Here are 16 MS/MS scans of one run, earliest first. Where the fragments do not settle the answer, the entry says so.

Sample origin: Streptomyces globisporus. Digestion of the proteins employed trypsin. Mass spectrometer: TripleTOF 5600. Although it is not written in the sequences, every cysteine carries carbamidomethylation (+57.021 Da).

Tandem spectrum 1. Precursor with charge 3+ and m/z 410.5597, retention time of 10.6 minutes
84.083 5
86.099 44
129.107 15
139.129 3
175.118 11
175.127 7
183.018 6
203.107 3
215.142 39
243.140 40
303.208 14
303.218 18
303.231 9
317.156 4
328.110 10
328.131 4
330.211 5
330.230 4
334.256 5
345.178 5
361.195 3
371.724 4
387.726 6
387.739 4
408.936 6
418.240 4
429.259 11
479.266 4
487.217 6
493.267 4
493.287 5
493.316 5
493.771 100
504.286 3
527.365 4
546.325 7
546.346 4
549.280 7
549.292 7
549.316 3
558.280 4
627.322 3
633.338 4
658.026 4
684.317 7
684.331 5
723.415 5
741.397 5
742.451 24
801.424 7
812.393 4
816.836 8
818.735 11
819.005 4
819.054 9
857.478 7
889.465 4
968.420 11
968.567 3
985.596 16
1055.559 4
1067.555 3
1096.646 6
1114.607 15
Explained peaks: 175.12 [y1], 303.22 [y2], 418.24 [y3], 546.35 [y4], 330.21 [y5^2], 387.73 [y6^2], 889.47 [y7], 493.77 [y8^2], 558.28 [y9^2], 549.28 [y9-H2O^2], 215.14 [a2], 684.32 [PDDIKD internal], 86.10 [immonium L/I]
Interpretation: IEPDDIKDKR isolated at M+1
Confidence: very likely, 90%
Backbone bonds with an ion: 9 of 9

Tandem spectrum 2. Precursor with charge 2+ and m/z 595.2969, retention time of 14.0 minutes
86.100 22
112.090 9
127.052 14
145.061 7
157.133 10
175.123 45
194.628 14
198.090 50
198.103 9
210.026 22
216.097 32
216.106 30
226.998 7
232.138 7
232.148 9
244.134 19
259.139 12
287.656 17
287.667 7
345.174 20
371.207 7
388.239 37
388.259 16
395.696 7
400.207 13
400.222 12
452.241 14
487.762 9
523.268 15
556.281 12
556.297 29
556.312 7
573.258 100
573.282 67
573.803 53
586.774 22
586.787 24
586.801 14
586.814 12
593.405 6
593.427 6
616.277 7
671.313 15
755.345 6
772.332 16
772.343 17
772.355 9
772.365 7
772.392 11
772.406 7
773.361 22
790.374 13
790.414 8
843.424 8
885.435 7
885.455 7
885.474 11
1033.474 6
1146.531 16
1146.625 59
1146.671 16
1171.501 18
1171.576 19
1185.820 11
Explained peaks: 388.24 [y3], 287.66 [y5^2], 345.17 [y6^2], 790.37 [y7], 395.70 [y7^2], 452.24 [y8^2], 487.76 [y9^2], 523.27 [y10^2], 145.06 [b1], 216.10 [b2], 400.22 [b4], 556.30 [y5-H2O], 671.31 [y6-H2O], 772.37 [y7-H2O], 773.36 [y7-NH3], 885.46 [y8-H2O], 198.09 [b2-H2O], 259.14 [a3], 586.79 [parent-NH3^2]
Interpretation: (+43.01)-TAAITDADGRR
Confidence: very likely, 90%
Backbone bonds with an ion: 7 of 10
Protein: 5-methyltetrahydropteroyltriglutamate--homocysteine methyltransferase (metE, A0ABN8VG45)

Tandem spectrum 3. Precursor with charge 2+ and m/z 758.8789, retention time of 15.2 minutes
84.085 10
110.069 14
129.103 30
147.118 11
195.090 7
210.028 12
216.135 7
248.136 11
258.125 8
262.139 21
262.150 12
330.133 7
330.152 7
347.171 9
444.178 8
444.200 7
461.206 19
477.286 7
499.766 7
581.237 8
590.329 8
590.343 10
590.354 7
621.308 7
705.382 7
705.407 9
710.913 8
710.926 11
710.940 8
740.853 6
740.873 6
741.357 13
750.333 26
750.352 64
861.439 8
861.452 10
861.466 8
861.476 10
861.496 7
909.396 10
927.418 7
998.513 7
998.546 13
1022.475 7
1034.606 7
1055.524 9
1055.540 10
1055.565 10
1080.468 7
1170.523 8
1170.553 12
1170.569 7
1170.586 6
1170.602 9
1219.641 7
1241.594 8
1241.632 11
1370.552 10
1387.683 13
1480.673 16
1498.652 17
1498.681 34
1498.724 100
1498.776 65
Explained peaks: 262.14 [y2], 590.35 [y5], 705.38 [y6], 861.47 [y8], 998.51 [y9], 499.77 [y9^2], 1055.54 [y10], 1170.57 [y11], 1241.59 [y12], 621.31 [y12^2], 347.17 [b3], 129.10 [y1-H2O], 258.13 [b2-H2O], 909.40 [b9-H2O], 1022.48 [b10-H2O], 248.14 [a2], 750.35 [parent-NH3^2], 110.07 [immonium H]
Interpretation: QFAN(+0.98)GHGVDLSKDK
Confidence: very likely, 85%
Backbone bonds with an ion: 8 of 13
Protein: Chaperone protein DnaK (dnaK, A0ABM9GXV1)

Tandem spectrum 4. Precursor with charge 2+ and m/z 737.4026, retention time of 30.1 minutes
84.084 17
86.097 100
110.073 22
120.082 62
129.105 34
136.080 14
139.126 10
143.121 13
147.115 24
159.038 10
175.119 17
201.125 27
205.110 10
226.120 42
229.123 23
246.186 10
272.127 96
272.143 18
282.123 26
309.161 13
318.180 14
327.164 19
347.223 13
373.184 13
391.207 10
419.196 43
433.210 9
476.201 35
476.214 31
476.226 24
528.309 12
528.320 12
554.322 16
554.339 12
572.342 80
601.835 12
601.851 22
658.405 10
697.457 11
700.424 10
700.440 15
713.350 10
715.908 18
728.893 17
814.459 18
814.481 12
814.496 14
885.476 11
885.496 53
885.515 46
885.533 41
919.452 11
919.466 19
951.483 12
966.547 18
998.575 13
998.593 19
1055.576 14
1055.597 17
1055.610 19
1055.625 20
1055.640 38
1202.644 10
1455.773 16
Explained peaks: 147.12 [y1], 246.19 [y2], 347.22 [y3], 572.34 [y5], 700.44 [y6], 814.48 [y7], 885.52 [y8], 998.59 [y9], 1055.63 [y10], 528.31 [y10^2], 601.85 [y11^2], 159.04 [b1], 272.13 [b2], 419.20 [b3], 476.21 [b4], 554.32 [y5-H2O], 728.89 [parent-NH3^2], 201.13 [TV internal], 226.12 [PQ internal], 318.18 [LFG internal], 86.10 [immonium L/I], 120.08 [immonium F]
Interpretation: (+43.01)-DLFGIANKPQTVK
Confidence: very likely, 85%
Backbone bonds with an ion: 11 of 12
Protein: Secreted protein (SGL43_03765, A0ABN8V2H2)

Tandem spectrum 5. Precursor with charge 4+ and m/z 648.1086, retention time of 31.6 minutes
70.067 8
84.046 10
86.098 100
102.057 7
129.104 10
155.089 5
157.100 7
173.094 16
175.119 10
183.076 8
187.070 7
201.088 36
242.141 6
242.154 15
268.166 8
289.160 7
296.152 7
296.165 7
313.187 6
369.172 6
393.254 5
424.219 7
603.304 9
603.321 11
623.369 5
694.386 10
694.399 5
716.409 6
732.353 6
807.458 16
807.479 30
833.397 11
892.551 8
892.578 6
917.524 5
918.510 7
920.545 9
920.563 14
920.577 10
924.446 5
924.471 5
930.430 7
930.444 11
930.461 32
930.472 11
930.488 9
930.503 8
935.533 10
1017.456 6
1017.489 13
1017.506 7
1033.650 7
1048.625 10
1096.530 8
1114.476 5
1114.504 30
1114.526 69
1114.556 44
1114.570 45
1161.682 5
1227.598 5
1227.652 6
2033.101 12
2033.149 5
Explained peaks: 175.12 [y1], 289.16 [y2], 603.32 [y5], 732.35 [y6], 833.40 [y7], 930.46 [y8], 1017.49 [y9], 1114.56 [y10], 1227.65 [y11], 716.41 [y20^3], 201.09 [b2], 1096.53 [y10-H2O], 183.08 [b2-H2O], 296.17 [b3-H2O], 424.22 [b4-H2O], 173.09 [a2], 313.19 [AIQ internal], 70.07 [immonium P], 86.10 [immonium L/I]
Interpretation: EAIQLALRPAGQILPSPTEGKENR isolated at M+1
Confidence: very likely, 90%
Backbone bonds with an ion: 11 of 23

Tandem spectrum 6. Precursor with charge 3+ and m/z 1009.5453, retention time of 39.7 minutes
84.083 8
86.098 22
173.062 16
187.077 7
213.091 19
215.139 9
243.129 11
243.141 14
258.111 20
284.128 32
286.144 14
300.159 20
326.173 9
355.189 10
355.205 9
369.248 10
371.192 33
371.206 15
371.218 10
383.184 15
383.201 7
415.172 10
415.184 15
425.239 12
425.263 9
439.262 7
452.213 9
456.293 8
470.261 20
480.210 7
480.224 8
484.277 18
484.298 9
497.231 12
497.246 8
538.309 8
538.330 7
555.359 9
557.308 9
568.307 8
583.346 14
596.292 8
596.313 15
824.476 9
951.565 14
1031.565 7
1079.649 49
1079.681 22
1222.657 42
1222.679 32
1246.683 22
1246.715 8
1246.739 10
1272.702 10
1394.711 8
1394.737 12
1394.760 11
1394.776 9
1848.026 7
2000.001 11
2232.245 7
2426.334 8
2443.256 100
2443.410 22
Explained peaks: 824.48 [y8], 1079.65 [y10], 1394.76 [y13], 1031.57 [y20^2], 2232.25 [y22], 1222.66 [y24^2], 371.19 [b4], 484.28 [b5], 583.35 [b6], 2426.33 [y24-H2O], 415.18 [AEDV internal], 425.24 [LVPD internal], 497.23 [PDAVN internal], 86.10 [immonium L/I]
Interpretation: LAGELVPDAVNVQGGVIAEDVRPGLPLAEK
Confidence: very likely, 90%
Backbone bonds with an ion: 8 of 29

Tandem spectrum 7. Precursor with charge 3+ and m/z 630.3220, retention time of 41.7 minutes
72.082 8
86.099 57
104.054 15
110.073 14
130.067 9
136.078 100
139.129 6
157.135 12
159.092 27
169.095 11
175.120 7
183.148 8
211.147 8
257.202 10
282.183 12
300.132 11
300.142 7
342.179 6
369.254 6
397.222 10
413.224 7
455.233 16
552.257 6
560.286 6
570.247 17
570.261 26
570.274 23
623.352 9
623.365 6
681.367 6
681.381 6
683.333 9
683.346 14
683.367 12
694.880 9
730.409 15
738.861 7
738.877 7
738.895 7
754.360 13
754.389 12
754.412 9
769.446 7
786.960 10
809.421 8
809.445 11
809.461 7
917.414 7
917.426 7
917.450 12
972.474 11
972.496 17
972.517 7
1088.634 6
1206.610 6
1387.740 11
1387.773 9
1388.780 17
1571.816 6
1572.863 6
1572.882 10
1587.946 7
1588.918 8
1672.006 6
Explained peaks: 455.23 [y5], 570.26 [y6], 683.35 [y7], 342.18 [y7^2], 754.39 [y8], 917.45 [y9], 738.86 [y13^2], 300.14 [b3], 413.22 [b4], 623.37 [b6], 809.45 [b7], 972.50 [b8], 1206.61 [b10], 211.15 [IP internal], 282.18 [PAI internal], 560.29 [PLWY internal], 86.10 [immonium L/I], 104.05 [immonium M], 110.07 [immonium H], 136.08 [immonium Y], 159.09 [immonium W]
Interpretation: MPAIPLWYYAIN(+0.98)GGHGK
Confidence: toss-up, 60%

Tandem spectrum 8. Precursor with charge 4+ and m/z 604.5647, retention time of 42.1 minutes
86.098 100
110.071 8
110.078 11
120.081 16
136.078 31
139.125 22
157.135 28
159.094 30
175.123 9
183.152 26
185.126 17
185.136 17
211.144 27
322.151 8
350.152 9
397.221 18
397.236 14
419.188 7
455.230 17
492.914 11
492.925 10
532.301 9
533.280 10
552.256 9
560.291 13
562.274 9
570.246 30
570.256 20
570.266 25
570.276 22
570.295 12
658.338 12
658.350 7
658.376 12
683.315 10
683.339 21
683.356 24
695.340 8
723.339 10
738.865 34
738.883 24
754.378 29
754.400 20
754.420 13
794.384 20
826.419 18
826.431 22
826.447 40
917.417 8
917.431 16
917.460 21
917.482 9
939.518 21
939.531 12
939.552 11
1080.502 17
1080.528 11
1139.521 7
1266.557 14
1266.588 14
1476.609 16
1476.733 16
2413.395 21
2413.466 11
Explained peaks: 455.23 [y5], 570.27 [y6], 683.34 [y7], 754.38 [y8], 917.46 [y9], 1080.50 [y10], 1266.59 [y11], 1476.73 [y13], 738.87 [y13^2], 492.91 [y13^3], 185.13 [b2], 658.35 [b6], 826.45 [b8], 939.53 [b9], 157.14 [a2], 211.14 [IP internal], 350.15 [WY internal], 397.22 [PLW internal], 794.38 [PLWYYA internal], 86.10 [immonium L/I], 110.07 [immonium H], 136.08 [immonium Y], 159.09 [immonium W]
Interpretation: ALVDKMPAIPLWYYAIN(+0.98)GGHGK
Confidence: near certain, 98%
Backbone bonds with an ion: 11 of 21

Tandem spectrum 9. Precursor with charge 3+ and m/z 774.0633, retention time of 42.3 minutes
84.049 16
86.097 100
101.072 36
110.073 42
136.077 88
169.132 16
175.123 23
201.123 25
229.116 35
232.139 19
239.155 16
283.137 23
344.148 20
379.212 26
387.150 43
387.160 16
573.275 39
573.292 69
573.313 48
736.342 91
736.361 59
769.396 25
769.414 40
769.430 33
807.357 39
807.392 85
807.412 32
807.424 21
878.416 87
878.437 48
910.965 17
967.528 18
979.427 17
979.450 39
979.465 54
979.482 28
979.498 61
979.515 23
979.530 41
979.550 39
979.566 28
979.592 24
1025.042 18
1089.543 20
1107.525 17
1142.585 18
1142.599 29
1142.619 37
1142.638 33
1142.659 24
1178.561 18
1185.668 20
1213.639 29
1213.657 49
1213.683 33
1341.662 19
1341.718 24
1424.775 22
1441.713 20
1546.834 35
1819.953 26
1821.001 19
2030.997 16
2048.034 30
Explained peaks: 232.14 [y2], 379.21 [y3], 573.29 [y5], 736.36 [y6], 807.39 [y7], 878.44 [y8], 979.48 [y9], 1107.53 [y10], 1178.56 [y11], 910.97 [y16^2], 967.53 [y17^2], 1025.04 [y18^2], 387.15 [b3], 769.41 [b6], 979.55 [b8], 1142.62 [b9], 1213.66 [b10], 1341.72 [b11], 1089.54 [y10-H2O], 1424.78 [b12-H2O], 1185.67 [a10], 86.10 [immonium L/I], 101.07 [immonium Q], 110.07 [immonium H], 136.08 [immonium Y]
Interpretation: (+43.01)-DLDLLRPIYAQTAAYGHFGR
Confidence: toss-up, 45%

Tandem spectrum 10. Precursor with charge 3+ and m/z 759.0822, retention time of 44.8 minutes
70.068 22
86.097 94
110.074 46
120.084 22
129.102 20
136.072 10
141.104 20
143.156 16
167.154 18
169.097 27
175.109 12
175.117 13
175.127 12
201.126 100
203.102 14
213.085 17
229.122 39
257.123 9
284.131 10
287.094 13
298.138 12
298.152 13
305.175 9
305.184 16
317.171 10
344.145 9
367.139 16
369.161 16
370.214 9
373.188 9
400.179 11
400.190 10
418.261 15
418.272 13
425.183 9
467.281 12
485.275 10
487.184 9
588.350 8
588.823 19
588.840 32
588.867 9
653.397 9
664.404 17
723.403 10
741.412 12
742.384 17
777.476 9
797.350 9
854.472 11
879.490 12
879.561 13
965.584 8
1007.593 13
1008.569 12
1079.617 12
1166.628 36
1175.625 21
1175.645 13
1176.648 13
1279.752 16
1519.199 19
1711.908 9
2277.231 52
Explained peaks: 175.12 [y1], 854.47 [y7], 287.09 [b3], 400.18 [b4], 485.28 [y4-H2O], 86.10 [immonium L/I]
Interpretation: (+43.01)-GGELLKDAGLLPDVLHTSLQR
Confidence: long shot, 25%
Alternative assignments: PAVQRFPLAEAAAAHRALETR - long shot, 10%

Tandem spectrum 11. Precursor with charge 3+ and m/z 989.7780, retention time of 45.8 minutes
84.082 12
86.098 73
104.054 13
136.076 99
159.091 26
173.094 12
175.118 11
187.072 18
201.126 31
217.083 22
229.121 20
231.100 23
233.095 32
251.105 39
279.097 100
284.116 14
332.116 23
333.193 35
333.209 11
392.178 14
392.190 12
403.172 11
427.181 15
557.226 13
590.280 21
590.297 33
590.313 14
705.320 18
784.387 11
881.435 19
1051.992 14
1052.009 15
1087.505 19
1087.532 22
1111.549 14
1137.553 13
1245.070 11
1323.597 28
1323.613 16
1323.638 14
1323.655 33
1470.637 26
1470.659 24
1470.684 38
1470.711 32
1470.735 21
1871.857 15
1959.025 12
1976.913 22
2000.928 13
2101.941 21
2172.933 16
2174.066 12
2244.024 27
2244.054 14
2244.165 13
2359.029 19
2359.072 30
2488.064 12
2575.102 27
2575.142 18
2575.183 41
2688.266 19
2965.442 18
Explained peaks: 333.19 [y2], 590.30 [y5], 705.32 [y6], 1137.55 [y9], 1323.64 [y11], 1470.71 [y12], 1051.99 [y18^2], 1087.51 [y19^2], 1245.07 [y22^2], 279.10 [b2], 392.18 [b3], 2488.06 [b23-H2O], 251.11 [a2], 84.08 [immonium K-NH3], 86.10 [immonium L/I], 104.05 [immonium M], 136.08 [immonium Y], 159.09 [immonium W]
Interpretation: YDLSEDAATETAMVFGELYRN(+0.98)GAEWK
Confidence: very likely, 90%
Backbone bonds with an ion: 11 of 25

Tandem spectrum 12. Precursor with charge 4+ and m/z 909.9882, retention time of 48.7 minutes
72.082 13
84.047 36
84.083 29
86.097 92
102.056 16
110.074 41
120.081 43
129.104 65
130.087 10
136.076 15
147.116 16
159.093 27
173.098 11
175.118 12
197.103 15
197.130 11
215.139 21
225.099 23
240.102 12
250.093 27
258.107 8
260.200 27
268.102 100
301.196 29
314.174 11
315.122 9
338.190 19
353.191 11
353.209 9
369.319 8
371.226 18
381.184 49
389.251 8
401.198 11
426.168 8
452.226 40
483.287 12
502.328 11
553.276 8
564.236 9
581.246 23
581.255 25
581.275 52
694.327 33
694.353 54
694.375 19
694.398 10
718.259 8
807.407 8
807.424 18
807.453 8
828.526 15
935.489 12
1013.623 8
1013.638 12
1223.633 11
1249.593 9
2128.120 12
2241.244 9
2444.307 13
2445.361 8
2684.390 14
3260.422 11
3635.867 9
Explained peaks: 260.20 [y2], 502.33 [y4], 301.20 [y5^2], 828.53 [y7], 1013.64 [y9], 2241.24 [y20], 2445.36 [y22], 268.10 [b2], 381.18 [b3], 452.23 [b4], 581.28 [b5], 694.35 [b6], 807.42 [b7], 935.49 [b8], 1249.59 [b11], 694.38 [b18^3], 129.10 [y1-H2O], 130.09 [y1-NH3], 371.23 [y3-H2O], 2684.39 [y24-H2O], 250.09 [b2-H2O], 353.19 [a3], 553.28 [a5], 197.13 [IT-H2O internal], 215.14 [IT internal], 258.11 [QE internal], 314.17 [IAE internal], 72.08 [immonium V], 86.10 [immonium L/I], 102.06 [immonium E], 110.07 [immonium H], 120.08 [immonium F], 159.09 [immonium W]
Interpretation: (+43.01)-SHIAEILQQEGFITGWKVEDAEVGKNLVLELK
Confidence: very likely, 90%
Backbone bonds with an ion: 16 of 31
Protein: Small ribosomal subunit protein uS8 (rpsH, A0ABM9GR72)

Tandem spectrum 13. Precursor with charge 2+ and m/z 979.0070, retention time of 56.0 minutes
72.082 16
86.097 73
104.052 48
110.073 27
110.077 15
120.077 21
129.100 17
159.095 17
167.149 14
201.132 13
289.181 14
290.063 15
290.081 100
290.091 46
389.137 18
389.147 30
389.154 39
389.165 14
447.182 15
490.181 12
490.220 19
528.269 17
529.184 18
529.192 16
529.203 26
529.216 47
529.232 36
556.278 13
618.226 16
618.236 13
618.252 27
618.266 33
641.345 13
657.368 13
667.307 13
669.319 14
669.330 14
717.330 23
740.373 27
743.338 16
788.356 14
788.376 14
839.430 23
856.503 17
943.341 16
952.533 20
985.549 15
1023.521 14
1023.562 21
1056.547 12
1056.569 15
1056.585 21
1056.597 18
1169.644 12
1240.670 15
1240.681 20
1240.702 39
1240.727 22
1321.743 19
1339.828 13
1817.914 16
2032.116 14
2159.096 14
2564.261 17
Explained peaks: no assignments
Interpretation: not identified

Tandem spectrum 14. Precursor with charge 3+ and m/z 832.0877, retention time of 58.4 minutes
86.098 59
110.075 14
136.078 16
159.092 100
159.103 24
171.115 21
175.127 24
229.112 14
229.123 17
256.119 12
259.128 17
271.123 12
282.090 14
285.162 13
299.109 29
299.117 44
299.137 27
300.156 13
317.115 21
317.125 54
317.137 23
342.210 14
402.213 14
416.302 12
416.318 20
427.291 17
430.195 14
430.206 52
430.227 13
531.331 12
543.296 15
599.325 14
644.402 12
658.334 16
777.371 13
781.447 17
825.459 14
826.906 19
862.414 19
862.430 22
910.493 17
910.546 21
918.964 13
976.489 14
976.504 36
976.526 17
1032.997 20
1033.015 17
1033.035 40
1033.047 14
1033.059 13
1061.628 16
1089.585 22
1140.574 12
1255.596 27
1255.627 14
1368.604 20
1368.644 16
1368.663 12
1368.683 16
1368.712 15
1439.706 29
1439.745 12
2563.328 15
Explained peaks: 416.30 [y3], 531.33 [y4], 644.40 [y5], 910.49 [y7], 1140.57 [y9], 1255.60 [y10], 1368.68 [y11], 1439.71 [y12], 777.37 [y13^2], 826.91 [y14^2], 862.43 [y15^2], 918.96 [y16^2], 976.49 [y17^2], 1033.04 [y18^2], 1089.59 [y19^2], 317.13 [b2], 430.21 [b3], 543.30 [b4], 299.12 [b2-H2O], 402.21 [a3], 300.16 [DLA internal], 86.10 [immonium L/I], 159.09 [immonium W]
Interpretation: (+43.01)-SWLLDLAVNALDDDEHLDKLR
Confidence: very likely, 90%
Backbone bonds with an ion: 15 of 20
Protein: 6-phosphogluconate dehydrogenase, decarboxylating (EC) (gnd, A0A2U8NPC5)

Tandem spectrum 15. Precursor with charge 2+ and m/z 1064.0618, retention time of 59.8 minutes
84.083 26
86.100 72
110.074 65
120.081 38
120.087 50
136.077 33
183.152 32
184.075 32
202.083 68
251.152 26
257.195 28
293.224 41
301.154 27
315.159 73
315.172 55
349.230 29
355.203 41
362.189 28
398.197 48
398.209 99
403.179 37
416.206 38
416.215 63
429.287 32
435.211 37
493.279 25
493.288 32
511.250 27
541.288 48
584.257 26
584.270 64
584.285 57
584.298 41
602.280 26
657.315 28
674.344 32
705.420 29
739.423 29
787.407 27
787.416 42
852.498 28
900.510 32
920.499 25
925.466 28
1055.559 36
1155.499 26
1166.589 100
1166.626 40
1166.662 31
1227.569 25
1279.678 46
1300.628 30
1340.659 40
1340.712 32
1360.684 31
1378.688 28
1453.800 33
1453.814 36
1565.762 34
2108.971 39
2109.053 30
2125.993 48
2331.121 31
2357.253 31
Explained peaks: 674.34 [y6], 787.42 [y7], 900.51 [y8], 1166.63 [y10], 1279.68 [y11], 202.08 [b2], 315.17 [b3], 416.22 [b4], 1340.71 [b11], 1453.80 [b12], 657.32 [y6-NH3], 184.08 [b2-H2O], 398.21 [b4-H2O], 584.29 [b5-H2O], 1055.56 [parent-NH3^2], 493.28 [LHEL internal], 110.07 [immonium H], 120.08 [immonium F]
Interpretation: (+43.01)-SALTWFVLHELLGQENVK
Confidence: toss-up, 40%

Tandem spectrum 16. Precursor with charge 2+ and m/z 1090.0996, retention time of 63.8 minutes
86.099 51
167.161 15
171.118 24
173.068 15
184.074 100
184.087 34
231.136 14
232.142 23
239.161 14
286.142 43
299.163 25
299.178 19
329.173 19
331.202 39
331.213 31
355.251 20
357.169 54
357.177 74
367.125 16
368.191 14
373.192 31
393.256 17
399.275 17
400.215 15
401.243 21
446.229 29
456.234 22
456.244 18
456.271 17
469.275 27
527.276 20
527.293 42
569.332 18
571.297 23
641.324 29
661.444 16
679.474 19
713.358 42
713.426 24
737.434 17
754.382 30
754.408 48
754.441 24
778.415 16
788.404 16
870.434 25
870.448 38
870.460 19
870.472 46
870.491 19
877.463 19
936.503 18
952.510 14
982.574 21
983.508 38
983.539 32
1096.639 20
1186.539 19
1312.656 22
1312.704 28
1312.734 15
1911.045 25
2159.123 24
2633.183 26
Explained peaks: 232.14 [y2], 331.21 [y3], 446.23 [y4], 870.47 [y8], 983.54 [y9], 1096.64 [y10], 1312.70 [y12], 286.14 [b2], 357.18 [b3], 456.24 [b4], 527.28 [b5], 641.32 [b6], 754.41 [b7], 936.50 [b9-H2O], 86.10 [immonium L/I]
Interpretation: (+43.01)-EIAVANLLSELLPVLDDVGR
Confidence: very likely, 90%
Backbone bonds with an ion: 13 of 19
Protein: Protein GrpE (grpE, A0ABN8V5A9)